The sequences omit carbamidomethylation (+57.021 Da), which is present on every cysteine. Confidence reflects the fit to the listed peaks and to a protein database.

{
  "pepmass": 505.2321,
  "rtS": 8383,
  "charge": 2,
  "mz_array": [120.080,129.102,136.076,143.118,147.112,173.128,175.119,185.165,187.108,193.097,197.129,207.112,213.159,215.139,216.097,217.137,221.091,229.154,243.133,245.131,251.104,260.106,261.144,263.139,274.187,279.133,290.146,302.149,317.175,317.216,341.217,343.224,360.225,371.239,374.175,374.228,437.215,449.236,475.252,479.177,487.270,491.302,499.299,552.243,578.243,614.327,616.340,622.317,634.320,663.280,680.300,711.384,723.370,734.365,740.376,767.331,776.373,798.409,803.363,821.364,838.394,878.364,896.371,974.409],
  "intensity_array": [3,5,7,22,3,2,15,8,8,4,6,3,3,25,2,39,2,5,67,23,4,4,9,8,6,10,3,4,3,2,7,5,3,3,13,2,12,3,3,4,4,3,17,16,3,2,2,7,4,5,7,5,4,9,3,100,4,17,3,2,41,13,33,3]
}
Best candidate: LESQDFDR
Reliability: 0.99
Theoretical neutral mass: 1008.4512 Da
Mass error: -1.6 ppm
Intensity explained: 44%
Bond coverage: 7 of 7
Organism: Schaalia odontolytica
Termini: one end was not made by the enzyme
Order not fixed by the main ion series: none
Interpreted peaks:
767.331,y6
243.133,b2
896.371,y7
215.139,a2
552.243,y4
175.119,y1
878.364,y7-H2O
437.215,y3
680.300,y5
120.080,immonium F
290.146,y2
216.097,internal SQ

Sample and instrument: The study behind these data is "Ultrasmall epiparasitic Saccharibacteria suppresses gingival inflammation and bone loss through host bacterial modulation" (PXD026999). The sample comes from Schaalia odontolytica. Recorded for this sample: material: cell wall; medium: brain heart infusion (BHI) broth; time: 24 h growth; extract: mutanolysin-released cell wall proteins. The protease used was trypsin. Measured on Orbitrap Fusion.